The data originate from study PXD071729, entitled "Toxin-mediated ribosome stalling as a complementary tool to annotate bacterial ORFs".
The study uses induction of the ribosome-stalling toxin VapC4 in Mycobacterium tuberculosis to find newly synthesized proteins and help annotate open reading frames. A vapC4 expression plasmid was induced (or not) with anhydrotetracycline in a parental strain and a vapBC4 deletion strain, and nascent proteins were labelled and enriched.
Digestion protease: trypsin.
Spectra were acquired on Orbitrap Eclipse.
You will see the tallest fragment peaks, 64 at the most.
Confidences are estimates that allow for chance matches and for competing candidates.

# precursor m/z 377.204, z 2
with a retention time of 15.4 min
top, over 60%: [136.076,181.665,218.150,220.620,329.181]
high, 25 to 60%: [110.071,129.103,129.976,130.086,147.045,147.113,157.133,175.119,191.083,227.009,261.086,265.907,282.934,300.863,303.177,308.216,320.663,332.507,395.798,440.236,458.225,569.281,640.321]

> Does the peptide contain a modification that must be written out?
No modification to report.

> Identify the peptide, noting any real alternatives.
LAEHAGR
Probability: 0.99

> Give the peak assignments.
y1 175.119 | y3 303.177 | y4 440.236 | y4^2 220.620 | y5 569.281 | y6 640.321 | y6^2 320.663 | a2 157.133 | immonium H 110.071

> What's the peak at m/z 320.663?
m/z: 320.663 | Ion: y6^2 | Description: the last 6 residues (AEHAGR), charge 2+

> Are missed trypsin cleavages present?
The peptide contains none.